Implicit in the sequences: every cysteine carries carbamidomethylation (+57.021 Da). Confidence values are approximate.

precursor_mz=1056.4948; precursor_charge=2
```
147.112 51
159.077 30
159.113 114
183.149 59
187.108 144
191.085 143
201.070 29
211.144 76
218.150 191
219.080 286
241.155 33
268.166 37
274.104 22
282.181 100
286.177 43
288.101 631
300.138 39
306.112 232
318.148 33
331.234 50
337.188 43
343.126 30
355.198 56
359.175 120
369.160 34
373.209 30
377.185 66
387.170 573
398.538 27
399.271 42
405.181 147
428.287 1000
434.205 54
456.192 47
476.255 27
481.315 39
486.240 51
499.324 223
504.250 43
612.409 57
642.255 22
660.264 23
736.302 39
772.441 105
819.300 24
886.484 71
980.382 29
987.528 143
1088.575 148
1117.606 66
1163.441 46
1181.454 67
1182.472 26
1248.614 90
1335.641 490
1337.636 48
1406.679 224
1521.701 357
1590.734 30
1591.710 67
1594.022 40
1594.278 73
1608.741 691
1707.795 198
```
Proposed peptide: SMSVVSN(+0.98)ASCTTNCLAPLAK (99%)
Precursor mass error: +2.5 ppm; Backbone bonds with an ion: 18 of 19; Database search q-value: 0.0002; Precursor neutral mass: 2110.975 Da
Peaks accounted for: y4 428.287; y15 1608.741; b3-H2O 288.101; b4-H2O 387.170; y12 1335.641; y14 1521.701; b2 219.080; b3 306.112; y13 1406.679; y5 499.324; y16 1707.795; y2 218.150; y10 1088.575; b4 405.181; int(SV) 187.108; a2 191.085; y9 987.528; int(SV-CO) 159.113; y7 772.441; int(LAP) 282.181; y11 1248.614; int(PL) 211.144; y8 886.484; y15-NH3 1591.710; a4 377.185; int(PL-CO) 183.149; y6 612.409; y1 147.112; b5-H2O 486.240; y3 331.234; b5 504.250; int(SVV) 286.177; int(MSV-H2O) 300.138; int(SVV-H2O) 268.166; int(MSV) 318.148; int(AS) 159.077; y15-H2O 1590.734; int(SVVS) 373.209; b2-H2O 201.070; a5 476.255; int(SN(+0.98)A) 274.104

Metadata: Sample: Schistosoma mansoni. Recorded for this sample: material: esophageal fragment; time: adult, 45 days after mouse infection. Protease for the digest: trypsin.